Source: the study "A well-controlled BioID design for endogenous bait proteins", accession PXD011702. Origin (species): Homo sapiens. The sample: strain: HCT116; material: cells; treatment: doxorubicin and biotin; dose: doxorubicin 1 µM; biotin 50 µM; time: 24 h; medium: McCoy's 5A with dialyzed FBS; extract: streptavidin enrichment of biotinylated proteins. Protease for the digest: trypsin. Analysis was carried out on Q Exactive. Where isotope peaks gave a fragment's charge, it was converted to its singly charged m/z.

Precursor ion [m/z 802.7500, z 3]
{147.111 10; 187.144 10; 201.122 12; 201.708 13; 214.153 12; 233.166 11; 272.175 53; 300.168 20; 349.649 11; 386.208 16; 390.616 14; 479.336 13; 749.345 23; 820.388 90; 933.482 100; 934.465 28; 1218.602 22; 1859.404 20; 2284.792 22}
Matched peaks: {"y1": 147.111, "internal IS": 201.122, "a2": 272.175, "b2": 300.168, "y7": 749.345, "y8": 820.388, "y9": 933.482}
Possible peptides:
- WLISLYENGINGILADEMGLGK (confidence 0.60)